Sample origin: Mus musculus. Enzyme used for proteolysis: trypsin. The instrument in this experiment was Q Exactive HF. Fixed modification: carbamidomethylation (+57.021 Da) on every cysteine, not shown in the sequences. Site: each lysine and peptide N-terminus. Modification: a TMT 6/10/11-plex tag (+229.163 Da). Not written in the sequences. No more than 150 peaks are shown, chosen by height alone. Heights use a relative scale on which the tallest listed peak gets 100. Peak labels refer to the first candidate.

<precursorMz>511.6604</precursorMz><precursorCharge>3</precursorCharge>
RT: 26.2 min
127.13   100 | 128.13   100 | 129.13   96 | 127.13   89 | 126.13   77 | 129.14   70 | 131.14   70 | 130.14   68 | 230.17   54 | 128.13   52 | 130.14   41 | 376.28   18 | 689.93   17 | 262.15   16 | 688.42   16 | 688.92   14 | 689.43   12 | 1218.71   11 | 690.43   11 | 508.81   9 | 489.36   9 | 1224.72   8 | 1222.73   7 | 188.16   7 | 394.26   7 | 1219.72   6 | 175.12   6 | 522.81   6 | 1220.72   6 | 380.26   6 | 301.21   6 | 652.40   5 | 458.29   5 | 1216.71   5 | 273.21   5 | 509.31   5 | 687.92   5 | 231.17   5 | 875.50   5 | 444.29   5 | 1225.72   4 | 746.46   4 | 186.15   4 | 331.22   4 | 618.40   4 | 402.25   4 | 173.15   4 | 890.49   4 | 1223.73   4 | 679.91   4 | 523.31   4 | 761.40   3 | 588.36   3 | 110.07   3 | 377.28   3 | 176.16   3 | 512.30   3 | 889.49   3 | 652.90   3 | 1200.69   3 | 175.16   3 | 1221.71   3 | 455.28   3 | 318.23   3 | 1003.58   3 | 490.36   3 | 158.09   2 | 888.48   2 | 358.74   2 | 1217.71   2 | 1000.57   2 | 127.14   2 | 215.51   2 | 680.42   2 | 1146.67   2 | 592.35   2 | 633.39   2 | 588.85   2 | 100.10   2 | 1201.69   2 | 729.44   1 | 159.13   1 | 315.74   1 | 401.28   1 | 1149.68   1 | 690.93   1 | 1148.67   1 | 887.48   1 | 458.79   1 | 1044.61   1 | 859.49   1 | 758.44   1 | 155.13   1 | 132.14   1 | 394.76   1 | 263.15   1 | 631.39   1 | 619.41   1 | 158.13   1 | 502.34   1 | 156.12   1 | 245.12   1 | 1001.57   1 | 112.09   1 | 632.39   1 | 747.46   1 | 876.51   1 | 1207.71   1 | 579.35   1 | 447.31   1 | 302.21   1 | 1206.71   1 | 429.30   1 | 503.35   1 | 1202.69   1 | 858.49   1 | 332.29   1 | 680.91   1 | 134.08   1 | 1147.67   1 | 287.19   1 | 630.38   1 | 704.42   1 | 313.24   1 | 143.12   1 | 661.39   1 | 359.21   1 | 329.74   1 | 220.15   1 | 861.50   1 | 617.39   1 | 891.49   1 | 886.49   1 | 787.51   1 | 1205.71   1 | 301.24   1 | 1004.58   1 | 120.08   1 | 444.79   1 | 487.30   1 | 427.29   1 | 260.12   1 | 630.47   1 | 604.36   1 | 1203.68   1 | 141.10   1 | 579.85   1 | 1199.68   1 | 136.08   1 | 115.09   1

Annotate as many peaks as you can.
reporter ion at 127.13, reporter ion at 128.13, reporter ion at 129.13, reporter ion at 127.13, reporter ion at 126.13, reporter ion at 129.14, reporter ion at 131.14, reporter ion at 130.14, tag ion at 230.17, reporter ion at 128.13, reporter ion at 130.14, y1 at 376.28, y2 at 489.36, b3^2+ at 394.26, b5^2+ at 522.81, b1 at 301.21, b4^2+ at 458.29, a1 at 273.21, tag ion M+1 at 231.17, y5 at 875.50, y4 at 746.46, y3 at 618.40, b5^2+ M+1 at 523.31, y1 M+1 at 377.28, y2 M+1 at 490.36, reporter ion at 127.14, y4-17 at 729.44, b4^2+ M+1 at 458.79, b5 at 1044.61, reporter ion M+1 at 132.14, b3^2+ M+1 at 394.76, y3 M+1 at 619.41, y4 M+1 at 747.46, y5 M+1 at 876.51, b6^2+ at 579.35, b1 M+1 at 302.21, b2^2+ at 329.74, b3 at 787.51, a2 at 630.47, b6^2+ M+1 at 579.85

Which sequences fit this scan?
AKEQELK
Estimated probability: 99%

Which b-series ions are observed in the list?
b1, b2, b3, b4, b5 and b6.

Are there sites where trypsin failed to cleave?
The count is 1, after K2.